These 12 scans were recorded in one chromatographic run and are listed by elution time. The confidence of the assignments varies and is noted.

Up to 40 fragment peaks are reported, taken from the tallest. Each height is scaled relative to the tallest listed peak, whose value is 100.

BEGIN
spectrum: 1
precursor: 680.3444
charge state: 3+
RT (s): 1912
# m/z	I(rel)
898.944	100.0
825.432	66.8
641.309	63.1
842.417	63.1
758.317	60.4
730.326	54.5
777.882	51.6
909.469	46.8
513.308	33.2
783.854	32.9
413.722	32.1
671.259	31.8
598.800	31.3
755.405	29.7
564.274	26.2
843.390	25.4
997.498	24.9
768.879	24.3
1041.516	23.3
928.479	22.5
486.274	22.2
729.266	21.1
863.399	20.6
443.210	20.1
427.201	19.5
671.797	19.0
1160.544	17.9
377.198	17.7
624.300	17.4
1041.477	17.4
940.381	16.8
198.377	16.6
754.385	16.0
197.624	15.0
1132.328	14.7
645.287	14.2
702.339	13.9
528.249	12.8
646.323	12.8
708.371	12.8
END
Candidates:
1. ELIEAKNEADTAIYTTEK (confidence 0.90)
Ions assigned:
* 377.198 = y3
* 598.800 = b11-H2O(2+)
* 624.300 = y5-NH3
* 641.309 = y5
* 754.385 = y6
* 768.879 = y14-H2O(2+)
* 777.882 = y14(2+)
* 825.432 = y7
* 842.417 = y15(2+)
* 898.944 = y16(2+)
* 909.469 = b8-H2O
* 1041.516 = y9

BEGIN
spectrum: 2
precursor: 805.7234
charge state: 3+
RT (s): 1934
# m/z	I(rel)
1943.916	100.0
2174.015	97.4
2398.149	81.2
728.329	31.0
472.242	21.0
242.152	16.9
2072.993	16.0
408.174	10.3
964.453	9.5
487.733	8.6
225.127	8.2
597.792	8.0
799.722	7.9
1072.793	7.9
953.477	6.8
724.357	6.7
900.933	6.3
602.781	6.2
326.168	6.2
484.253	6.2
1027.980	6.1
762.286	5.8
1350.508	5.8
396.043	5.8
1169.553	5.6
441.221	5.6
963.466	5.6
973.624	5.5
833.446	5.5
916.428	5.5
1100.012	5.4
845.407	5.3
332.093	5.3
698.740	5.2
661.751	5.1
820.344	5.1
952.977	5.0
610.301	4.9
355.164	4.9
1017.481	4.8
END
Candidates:
1. QLTEPSGNRLDAYEIEASHER (confidence 0.90)
Ions assigned:
* 225.127 = b2-NH3
* 242.152 = b2
* 326.168 = b3-NH3
* 441.221 = y3
* 472.242 = b4
* 597.792 = b11-NH3(2+)
* 602.781 = y10(2+)
* 728.329 = y6
* 799.722 = precursor-H2O(3+)
* 963.466 = y17-H2O(2+)
* 1027.980 = y18-H2O(2+)
* 1943.916 = y17
* 2072.993 = y18
* 2174.015 = y19

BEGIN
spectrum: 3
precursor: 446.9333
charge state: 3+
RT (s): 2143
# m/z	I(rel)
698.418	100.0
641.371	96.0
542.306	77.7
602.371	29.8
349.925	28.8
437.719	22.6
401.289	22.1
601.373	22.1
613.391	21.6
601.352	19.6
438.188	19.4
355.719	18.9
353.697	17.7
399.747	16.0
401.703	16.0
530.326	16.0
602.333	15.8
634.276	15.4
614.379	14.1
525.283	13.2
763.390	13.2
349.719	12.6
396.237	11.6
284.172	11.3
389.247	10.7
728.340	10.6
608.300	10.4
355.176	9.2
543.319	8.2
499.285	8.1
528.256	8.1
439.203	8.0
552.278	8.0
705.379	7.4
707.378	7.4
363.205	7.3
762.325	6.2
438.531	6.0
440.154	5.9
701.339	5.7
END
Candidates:
1. IRNTGVPAELLR (confidence 0.90)
Ions assigned:
* 349.719 = y6(2+)
* 396.237 = b8-H2O(2+)
* 401.289 = y3
* 525.283 = b5-NH3
* 530.326 = y4
* 542.306 = b5
* 601.373 = y5
* 641.371 = b6
* 698.418 = y6

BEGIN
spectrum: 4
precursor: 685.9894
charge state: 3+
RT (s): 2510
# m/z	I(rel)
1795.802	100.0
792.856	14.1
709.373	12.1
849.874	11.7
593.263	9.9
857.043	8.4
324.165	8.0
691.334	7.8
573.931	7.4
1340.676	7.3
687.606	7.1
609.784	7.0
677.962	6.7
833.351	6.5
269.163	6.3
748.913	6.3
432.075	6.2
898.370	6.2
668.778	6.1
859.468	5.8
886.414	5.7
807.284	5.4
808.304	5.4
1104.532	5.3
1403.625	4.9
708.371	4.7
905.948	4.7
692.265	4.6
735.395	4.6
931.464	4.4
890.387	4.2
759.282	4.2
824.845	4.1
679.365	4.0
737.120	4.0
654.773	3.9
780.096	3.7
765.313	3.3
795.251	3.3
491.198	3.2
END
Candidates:
1. FIPNYDAMDEYKKGDHL (confidence 0.90)
Ions assigned:
* 269.163 = y2
* 609.784 = y10-NH3(2+)
* 792.856 = y13(2+)
* 849.874 = y14(2+)
* 1104.532 = y9
* 1403.625 = y12-H2O
* 1795.802 = y15

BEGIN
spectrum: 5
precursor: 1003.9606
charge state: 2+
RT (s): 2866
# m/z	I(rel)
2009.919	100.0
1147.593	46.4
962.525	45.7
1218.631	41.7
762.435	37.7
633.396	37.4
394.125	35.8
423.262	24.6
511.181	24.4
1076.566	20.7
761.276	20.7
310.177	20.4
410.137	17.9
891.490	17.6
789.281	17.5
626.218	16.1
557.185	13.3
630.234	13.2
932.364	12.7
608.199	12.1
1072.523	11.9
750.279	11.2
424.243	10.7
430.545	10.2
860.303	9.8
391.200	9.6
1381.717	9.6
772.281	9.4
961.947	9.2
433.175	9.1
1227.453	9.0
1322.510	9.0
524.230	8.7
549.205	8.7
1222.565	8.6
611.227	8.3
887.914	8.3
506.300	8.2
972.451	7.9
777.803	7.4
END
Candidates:
1. TMYDDYAANAEEPIIYK (confidence 0.99)
Ions assigned:
* 310.177 = y2
* 394.125 = internal YDD
* 410.137 = internal MYD
* 423.262 = y3
* 511.181 = b4
* 608.199 = b5-H2O
* 626.218 = b5
* 633.396 = y5
* 762.435 = y6
* 789.281 = b6
* 860.303 = b7
* 887.914 = y15(2+)
* 891.490 = y7
* 962.525 = y8
* 1076.566 = y9
* 1147.593 = y10
* 1218.631 = y11
* 1227.453 = b11-H2O
* 1381.717 = y12

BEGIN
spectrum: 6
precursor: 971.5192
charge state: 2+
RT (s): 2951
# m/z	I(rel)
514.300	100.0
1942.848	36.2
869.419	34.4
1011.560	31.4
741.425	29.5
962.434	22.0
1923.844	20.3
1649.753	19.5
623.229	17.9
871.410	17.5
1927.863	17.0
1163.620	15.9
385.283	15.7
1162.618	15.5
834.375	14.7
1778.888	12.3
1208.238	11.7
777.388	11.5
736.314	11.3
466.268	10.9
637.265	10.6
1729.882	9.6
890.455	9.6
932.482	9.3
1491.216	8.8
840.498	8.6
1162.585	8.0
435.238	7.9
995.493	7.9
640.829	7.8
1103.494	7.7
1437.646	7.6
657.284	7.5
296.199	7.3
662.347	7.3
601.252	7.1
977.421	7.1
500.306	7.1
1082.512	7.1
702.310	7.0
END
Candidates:
1. IVTVSTDSQGNVNIPELR (confidence 0.90)
Ions assigned:
* 296.199 = b3-H2O
* 500.306 = b5
* 514.300 = y4
* 662.347 = y12-H2O(2+)
* 741.425 = y6
* 840.498 = y7
* 1011.560 = y9
* 1729.882 = y16

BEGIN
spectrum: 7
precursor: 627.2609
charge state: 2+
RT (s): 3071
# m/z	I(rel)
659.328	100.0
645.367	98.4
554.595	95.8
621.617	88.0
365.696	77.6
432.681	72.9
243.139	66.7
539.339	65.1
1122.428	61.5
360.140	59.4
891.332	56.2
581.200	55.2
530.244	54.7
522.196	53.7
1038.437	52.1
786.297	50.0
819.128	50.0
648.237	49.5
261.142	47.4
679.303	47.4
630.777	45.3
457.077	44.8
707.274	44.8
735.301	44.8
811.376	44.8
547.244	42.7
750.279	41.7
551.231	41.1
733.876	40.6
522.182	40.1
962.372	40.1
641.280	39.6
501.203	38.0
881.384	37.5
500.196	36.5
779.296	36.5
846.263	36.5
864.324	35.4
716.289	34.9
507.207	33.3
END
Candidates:
1. SQPMMMSAEEL (confidence 0.90)
Ions assigned:
* 261.142 = y2
* 530.244 = y5-H2O
* 679.303 = y6
* 864.324 = b8
* 1038.437 = y9
* 1122.428 = b10

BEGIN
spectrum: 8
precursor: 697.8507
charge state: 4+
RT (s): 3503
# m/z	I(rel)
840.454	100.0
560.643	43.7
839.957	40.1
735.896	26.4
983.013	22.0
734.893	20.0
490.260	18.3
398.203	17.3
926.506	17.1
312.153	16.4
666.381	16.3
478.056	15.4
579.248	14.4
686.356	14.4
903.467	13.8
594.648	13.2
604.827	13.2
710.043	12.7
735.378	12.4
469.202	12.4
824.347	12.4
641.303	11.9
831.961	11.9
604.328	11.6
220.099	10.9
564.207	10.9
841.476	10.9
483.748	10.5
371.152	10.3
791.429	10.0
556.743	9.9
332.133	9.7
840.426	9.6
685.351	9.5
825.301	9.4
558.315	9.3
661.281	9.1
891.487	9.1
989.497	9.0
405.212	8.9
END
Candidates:
1. EVTMAEYNATPLVYLQSPDRHPTR (confidence 0.90)
Ions assigned:
* 312.153 = b3-H2O
* 405.212 = internal YLQ
* 490.260 = y12(3+)
* 661.281 = b6
* 666.381 = y5
* 685.351 = y11(2+)
* 710.043 = y18(3+)
* 734.893 = y12(2+)
* 791.429 = y13(2+)
* 824.347 = b7
* 839.957 = y14(2+)
* 983.013 = y17(2+)

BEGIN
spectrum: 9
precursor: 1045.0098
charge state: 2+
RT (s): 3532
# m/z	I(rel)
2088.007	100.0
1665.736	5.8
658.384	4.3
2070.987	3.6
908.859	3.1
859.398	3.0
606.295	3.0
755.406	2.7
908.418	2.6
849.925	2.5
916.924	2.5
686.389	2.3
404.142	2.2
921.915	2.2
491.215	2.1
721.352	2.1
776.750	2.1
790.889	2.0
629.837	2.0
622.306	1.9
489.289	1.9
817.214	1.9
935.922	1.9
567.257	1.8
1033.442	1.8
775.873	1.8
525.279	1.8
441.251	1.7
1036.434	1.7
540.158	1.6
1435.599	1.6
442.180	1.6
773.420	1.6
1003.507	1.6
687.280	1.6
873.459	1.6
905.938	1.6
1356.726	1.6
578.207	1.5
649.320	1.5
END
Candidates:
1. FDDLQDPLKDEDVAEALR (confidence 0.60)
Ions assigned:
* 491.215 = b4
* 629.837 = y11(2+)
* 658.384 = y6
* 755.406 = y7-H2O
* 773.420 = y7
* 790.889 = y14-H2O(2+)

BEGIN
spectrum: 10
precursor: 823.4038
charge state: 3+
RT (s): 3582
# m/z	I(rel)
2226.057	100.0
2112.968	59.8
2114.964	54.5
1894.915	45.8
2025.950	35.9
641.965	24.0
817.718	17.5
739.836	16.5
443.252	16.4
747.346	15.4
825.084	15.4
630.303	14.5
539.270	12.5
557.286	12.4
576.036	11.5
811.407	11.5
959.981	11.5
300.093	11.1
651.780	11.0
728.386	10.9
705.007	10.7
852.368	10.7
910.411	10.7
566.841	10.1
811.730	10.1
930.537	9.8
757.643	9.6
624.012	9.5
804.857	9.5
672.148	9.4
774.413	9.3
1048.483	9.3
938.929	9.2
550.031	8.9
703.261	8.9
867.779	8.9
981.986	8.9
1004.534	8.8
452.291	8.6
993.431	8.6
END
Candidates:
1. ELLSMEEM[Oxidation]NTKDTSLDQLLNK (confidence 0.65)
2. ELLSM[Oxidation]EEMNTKDTSLDQLLNK (confidence 0.20)
Too few site-determining ions to place the modification firmly.
Ions assigned (first sequence):
* 443.252 = b4
* 804.857 = b14-NH3(2+)
* 817.718 = precursor-NH3(3+)
* 930.537 = y8
* 1048.483 = y18-NH3(2+)
* 1894.915 = y16
* 2025.950 = y17
* 2112.968 = y18
* 2226.057 = y19

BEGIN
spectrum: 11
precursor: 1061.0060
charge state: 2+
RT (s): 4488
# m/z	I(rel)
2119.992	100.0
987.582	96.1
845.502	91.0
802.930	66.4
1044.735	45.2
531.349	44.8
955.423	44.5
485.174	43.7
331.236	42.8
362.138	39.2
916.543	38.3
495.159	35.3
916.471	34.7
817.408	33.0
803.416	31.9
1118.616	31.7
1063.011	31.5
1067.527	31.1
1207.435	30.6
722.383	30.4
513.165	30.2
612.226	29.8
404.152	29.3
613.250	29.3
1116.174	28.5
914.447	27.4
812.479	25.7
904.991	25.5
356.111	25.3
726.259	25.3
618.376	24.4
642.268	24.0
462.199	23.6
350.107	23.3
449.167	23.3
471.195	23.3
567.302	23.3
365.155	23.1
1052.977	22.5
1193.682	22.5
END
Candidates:
1. M[Oxidation]DSYVDEFMAAGGSLVTLAK (confidence 0.90)
Ions assigned:
* 331.236 = y3
* 350.107 = b3
* 449.167 = b4-CH4SO
* 495.159 = b4-H2O
* 513.165 = b4
* 531.349 = y5
* 612.226 = b5
* 845.502 = y9
* 916.543 = y10
* 987.582 = y11
* 1118.616 = y12

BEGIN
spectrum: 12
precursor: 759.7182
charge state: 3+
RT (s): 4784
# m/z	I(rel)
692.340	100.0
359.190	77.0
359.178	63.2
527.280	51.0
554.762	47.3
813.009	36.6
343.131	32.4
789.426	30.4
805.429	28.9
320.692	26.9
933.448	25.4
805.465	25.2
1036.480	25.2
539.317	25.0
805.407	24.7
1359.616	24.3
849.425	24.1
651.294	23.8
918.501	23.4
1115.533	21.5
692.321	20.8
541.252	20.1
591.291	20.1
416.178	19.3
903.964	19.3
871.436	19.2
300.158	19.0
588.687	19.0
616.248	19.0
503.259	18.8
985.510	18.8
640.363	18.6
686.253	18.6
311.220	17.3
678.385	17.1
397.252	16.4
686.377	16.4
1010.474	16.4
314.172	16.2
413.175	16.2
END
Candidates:
1. NLAEVLDDSASMLLLTDVW[Oxidation]R (confidence 0.90)
Ions assigned:
* 300.158 = internal AEV
* 314.172 = internal LAE
* 527.280 = b5
* 591.291 = y4
* 640.363 = b6
* 692.340 = y5
* 805.429 = y6
* 918.501 = y7
* 1010.474 = b10-H2O
* 1115.533 = b11

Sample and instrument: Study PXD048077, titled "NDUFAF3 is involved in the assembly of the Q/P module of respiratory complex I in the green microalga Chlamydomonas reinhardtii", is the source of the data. Derived from Chlamydomonas reinhardtii. Recorded for this sample: material: purified mitochondria; extract: immunoprecipitation eluate. The protein sample was treated with trypsin for digestion. Analysis was carried out on Q Exactive.